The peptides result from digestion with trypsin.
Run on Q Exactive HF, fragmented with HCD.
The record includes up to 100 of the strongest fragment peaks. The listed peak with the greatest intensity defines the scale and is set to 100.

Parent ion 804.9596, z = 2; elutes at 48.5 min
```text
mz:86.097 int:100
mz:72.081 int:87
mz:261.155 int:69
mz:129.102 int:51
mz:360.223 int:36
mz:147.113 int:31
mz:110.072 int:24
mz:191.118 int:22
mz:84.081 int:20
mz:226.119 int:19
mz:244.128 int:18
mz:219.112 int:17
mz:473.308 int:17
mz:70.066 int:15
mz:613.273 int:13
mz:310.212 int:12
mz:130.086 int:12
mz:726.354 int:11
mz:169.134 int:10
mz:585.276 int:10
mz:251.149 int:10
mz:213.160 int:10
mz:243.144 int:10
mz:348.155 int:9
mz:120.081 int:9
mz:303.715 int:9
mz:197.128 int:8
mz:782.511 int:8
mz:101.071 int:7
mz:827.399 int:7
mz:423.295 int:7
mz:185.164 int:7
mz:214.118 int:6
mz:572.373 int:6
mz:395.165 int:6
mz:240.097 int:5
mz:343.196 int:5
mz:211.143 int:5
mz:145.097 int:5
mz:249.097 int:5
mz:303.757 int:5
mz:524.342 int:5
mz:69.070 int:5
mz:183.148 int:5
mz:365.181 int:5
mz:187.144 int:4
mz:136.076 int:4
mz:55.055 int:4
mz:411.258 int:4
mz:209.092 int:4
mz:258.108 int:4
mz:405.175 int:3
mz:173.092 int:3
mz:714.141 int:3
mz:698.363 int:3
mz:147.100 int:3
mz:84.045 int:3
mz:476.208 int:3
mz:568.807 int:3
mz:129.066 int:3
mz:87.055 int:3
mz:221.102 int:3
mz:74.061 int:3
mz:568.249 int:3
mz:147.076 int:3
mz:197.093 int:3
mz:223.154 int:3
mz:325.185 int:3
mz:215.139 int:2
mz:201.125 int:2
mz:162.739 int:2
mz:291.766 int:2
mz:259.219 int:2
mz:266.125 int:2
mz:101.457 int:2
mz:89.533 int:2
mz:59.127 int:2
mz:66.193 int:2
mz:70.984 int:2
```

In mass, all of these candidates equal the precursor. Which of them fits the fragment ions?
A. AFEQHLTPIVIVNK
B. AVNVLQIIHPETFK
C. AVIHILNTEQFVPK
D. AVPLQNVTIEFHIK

It is A, AFEQHLTPIVIVNK. Count of matched b and y ions: 13 for A, 1 for B, 1 for C and 1 for D.

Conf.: 99%
Peaks accounted for:
* 70.066 = imm P
* 72.081 = imm V
* 74.061 = imm T
* 84.045 = imm E-H2O
* 84.081 = imm K-NH3
* 86.097 = imm L/I
* 87.055 = imm N
* 101.071 = imm Q
* 110.072 = imm H
* 120.081 = imm F
* 129.102 = y1-H2O
* 130.086 = y1-NH3
* 147.113 = y1
* 183.148 = int. PI-CO
* 185.164 = int. IV-CO
* 187.144 = int. LT-CO
* 191.118 = a2
* 197.128 = int. LT-H2O
* 211.143 = int. PI
* 213.160 = int. IV
* 214.118 = int. VN
* 215.139 = int. LT
* 219.112 = b2
* 223.154 = int. HL-CO
* 240.097 = int. EQ-H2O
* 243.144 = y2-H2O
* 244.128 = y2-NH3
* 251.149 = int. HL
* 258.108 = int. EQ
* 261.155 = y2
* 266.125 = int. QH
* 310.212 = int. PIV
* 343.196 = y3-NH3
* 348.155 = b3
* 360.223 = y3
* 395.165 = int. EQH
* 405.175 = int. FEQ
* 411.258 = int. TPIV
* 423.295 = int. PIVI
* 473.308 = y4
* 476.208 = b4
* 568.807 = b10++
* 572.373 = y5
* 585.276 = a5
* 613.273 = b5
* 698.363 = a6
* 726.354 = b6
* 782.511 = y7
* 827.399 = b7